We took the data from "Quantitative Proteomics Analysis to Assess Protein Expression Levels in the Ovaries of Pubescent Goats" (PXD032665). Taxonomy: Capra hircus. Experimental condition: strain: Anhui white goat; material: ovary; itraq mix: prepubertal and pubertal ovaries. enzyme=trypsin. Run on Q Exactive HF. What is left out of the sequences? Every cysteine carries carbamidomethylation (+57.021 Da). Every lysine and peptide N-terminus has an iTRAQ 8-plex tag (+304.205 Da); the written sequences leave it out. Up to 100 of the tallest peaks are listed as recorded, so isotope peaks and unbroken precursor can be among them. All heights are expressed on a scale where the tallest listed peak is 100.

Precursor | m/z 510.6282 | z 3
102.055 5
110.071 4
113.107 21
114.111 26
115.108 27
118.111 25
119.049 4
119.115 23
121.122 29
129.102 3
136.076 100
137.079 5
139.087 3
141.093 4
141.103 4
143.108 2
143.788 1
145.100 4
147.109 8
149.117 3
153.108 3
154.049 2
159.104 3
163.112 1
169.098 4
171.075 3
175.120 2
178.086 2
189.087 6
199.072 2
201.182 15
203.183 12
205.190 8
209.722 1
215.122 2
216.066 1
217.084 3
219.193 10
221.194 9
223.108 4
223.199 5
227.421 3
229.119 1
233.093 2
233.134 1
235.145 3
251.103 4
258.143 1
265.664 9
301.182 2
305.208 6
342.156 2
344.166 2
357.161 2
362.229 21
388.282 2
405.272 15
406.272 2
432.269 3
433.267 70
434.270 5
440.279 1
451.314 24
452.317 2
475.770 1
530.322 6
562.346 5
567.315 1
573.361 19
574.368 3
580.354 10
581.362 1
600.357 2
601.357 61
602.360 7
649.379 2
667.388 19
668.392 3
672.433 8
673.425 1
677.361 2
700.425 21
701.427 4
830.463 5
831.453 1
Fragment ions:
| m/z | ion |
|---|---|
| 102.055 | Imm-E |
| 113.107 | tag reporter |
| 114.111 | tag reporter |
| 115.108 | tag reporter |
| 118.111 | tag reporter |
| 119.115 | tag reporter |
| 121.122 | tag reporter |
| 136.076 | Imm-Y |
| 137.079 | Imm-Y isotope |
| 169.098 | int AP |
| 223.108 | int YS-CO |
| 251.103 | int YS |
| 305.208 | whole tag |
| 362.229 | b1 |
| 405.272 | a2 |
| 406.272 | a2 isotope |
| 433.267 | b2 |
| 434.270 | b2 isotope |
| 451.314 | y1 |
| 452.317 | y1 isotope |
| 530.322 | b3 |
| 562.346 | y2-H2O |
| 573.361 | a4 |
| 574.368 | a4 isotope |
| 580.354 | y2 |
| 581.362 | y2 isotope |
| 601.357 | b4 |
| 602.360 | b4 isotope |
| 649.379 | y3-H2O |
| 667.388 | y3 |
| 668.392 | y3 isotope |
| 672.433 | a5 |
| 700.425 | b5 |
| 701.427 | b5 isotope |
Peptide call: GAPAVYSEK (confidence 99%)
Elemental formula: C55[13C]14H112N16[15N]2O20
Mass error: -5.4 ppm
Bond coverage: 8 of 8
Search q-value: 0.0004
Stretches of unproven order: none